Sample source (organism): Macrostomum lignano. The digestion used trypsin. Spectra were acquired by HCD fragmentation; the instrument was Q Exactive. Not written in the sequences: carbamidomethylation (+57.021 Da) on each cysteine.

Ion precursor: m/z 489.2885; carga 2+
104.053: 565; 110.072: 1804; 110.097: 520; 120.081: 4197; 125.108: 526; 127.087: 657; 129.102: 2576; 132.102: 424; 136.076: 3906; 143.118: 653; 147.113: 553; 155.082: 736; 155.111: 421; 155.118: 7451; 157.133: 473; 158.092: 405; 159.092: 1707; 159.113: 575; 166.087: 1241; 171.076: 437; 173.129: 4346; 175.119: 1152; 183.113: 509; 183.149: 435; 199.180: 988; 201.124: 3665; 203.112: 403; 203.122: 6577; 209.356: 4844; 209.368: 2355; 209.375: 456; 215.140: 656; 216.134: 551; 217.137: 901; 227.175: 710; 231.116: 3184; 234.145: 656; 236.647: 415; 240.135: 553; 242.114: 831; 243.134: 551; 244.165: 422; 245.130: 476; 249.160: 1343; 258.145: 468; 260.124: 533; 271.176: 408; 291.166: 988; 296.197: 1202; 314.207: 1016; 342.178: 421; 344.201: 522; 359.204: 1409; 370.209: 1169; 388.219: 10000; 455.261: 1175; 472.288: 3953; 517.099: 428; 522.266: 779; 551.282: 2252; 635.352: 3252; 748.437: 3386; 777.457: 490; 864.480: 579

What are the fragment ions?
{"y4+": 388.219, "a2+": 173.129, "imm(Y)": 136.076, "b2+": 201.124, "y1-H2O+": 129.102, "y5+": 551.282, "b3-H2O+": 296.197, "y4-H2O+": 370.209, "b3+": 314.207, "y3+": 291.166, "internal-PGS": 242.114, "y2+": 234.145, "y8+": 864.480, "y1+": 147.113, "y2-H2O+": 216.134, "b2-H2O+": 183.113, "y7+": 777.457}

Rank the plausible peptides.
LSLLYPGSK (prob. 99%)

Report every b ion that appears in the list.
b2 and b3.

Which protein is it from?
BTB domain-containing protein (BOX15_Mlig021407g1, A0A267FEC7), residues 246 to 254; the same sequence is also encoded elsewhere (other genes: 1).

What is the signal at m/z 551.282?
mz=551.282; ion=y5+; description=the last 5 residues (YPGSK), charge 1+

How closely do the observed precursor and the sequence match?
The error is +3.2 ppm, given a calculated m/z of 489.2869.